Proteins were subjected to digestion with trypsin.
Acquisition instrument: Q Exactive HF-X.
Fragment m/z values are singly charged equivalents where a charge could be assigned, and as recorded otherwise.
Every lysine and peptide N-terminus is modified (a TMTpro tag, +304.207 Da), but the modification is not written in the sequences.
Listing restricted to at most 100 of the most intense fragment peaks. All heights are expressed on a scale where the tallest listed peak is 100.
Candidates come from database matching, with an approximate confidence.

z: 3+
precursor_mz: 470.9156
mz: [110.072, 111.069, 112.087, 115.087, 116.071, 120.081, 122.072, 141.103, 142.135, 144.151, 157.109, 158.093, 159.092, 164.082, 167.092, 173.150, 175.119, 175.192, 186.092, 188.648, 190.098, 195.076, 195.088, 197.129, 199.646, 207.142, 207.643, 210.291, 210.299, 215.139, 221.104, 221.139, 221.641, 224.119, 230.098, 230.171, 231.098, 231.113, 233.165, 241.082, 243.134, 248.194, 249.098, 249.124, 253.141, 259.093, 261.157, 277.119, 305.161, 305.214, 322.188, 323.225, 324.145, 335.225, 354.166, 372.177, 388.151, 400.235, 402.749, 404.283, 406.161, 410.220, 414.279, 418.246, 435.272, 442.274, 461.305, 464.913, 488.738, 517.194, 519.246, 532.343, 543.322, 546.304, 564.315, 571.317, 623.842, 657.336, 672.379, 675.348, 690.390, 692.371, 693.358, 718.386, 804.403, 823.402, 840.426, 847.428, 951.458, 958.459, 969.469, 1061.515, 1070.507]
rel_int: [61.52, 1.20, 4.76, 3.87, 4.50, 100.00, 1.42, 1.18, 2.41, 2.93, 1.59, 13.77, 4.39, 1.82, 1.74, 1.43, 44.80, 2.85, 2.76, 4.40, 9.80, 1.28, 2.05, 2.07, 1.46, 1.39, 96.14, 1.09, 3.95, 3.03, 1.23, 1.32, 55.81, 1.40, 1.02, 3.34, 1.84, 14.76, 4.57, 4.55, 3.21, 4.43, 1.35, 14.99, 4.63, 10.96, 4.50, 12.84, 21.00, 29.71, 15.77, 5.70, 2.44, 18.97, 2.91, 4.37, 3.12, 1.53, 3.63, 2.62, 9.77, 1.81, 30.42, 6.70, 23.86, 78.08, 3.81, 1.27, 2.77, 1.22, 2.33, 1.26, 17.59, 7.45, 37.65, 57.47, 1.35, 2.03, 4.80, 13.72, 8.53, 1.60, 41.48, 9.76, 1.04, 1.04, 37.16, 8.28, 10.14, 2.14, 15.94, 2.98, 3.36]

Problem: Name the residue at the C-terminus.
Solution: Arginine (R)

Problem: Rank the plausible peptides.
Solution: HEFEELFR
Certainty: confident, 99%

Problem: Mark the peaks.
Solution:
- immonium H, 110.07
- immonium R-NH3, 112.09
- immonium F, 120.08
- y1-H2O, 157.11
- y1-NH3, 158.09
- y1, 175.12
- internal EL-CO, 215.14
- b1^2+, 221.64
- internal EE-CO, 231.10
- internal EE-H2O, 241.08
- internal EL, 243.13
- internal EF-CO, 249.12
- internal EE, 259.09
- internal EF, 277.12
- y2-NH3, 305.16
- tag ion, 305.21
- y2, 322.19
- internal EEL-H2O, 354.17
- internal EEL, 372.18
- internal EFE-H2O, 388.15
- internal EFE, 406.16
- a1, 414.28
- y3-NH3, 418.25
- y3, 435.27
- b1, 442.27
- parent-H2O^3+, 464.91
- b5^2+, 488.74
- internal FEEL, 519.25
- a2, 543.32
- y4-H2O, 546.30
- y4, 564.32
- b2, 571.32
- y5-H2O, 675.35
- a3, 690.39
- y5, 693.36
- b3, 718.39
- y6-NH3, 823.40
- y6, 840.43
- b4, 847.43
- y7-H2O, 951.46
- b5-H2O, 958.46
- y7, 969.47

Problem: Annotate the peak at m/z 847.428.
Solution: The peak at m/z 847.428 is b4: the first 4 residues (HEFE), charge 1+.

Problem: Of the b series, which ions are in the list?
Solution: b1, b2, b3, b4 and b5.

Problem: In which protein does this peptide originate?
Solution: Ubiquitin-like modifier-activating enzyme 7 (UBA7, P41226), residues 617 to 624.

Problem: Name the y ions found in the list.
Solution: y1, y2, y3, y4, y5, y6 and y7.